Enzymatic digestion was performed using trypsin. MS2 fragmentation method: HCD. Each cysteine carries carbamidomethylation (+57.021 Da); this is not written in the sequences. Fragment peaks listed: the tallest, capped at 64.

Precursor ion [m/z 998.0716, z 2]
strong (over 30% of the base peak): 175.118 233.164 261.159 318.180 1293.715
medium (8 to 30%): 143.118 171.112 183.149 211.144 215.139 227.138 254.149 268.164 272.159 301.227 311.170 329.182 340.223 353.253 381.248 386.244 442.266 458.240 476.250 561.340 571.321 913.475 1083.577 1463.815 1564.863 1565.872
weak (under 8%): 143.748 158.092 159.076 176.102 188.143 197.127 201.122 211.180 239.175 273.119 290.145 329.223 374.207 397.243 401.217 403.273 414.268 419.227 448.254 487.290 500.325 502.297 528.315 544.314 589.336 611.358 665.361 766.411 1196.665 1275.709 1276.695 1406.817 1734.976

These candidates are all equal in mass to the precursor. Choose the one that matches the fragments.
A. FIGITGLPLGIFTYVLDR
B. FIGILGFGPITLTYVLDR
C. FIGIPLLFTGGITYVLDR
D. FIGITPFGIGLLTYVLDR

(A)

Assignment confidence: 0.99
Peak identities: [(1293.715, "y11"), (233.164, "a2"), (175.118, "y1"), (318.180, "b3"), (261.159, "b2"), (272.159, "internal GIT"), (1565.872, "y14 13C"), (268.164, "internal GLP"), (1564.863, "y14"), (143.118, "internal IG-CO"), (1463.815, "y13"), (183.149, "internal LP-CO"), (254.149, "internal GIT-H2O"), (329.182, "internal GITG"), (381.248, "internal GLPL"), (171.112, "internal IG"), (913.475, "y7"), (1083.577, "y9"), (211.144, "internal LP"), (571.321, "b6-H2O"), (215.139, "internal IT"), (561.340, "a6"), (419.227, "internal GIFT"), (1275.709, "y11-H2O"), (1734.976, "y16"), (1196.665, "y10"), (766.411, "y6"), (290.145, "y2"), (159.076, "internal TG"), (589.336, "b6"), (197.127, "internal IT-H2O"), (665.361, "y5"), (158.092, "y1-NH3"), (1276.695, "y11-NH3"), (273.119, "y2-NH3"), (528.315, "internal PLGIF"), (502.297, "y4")]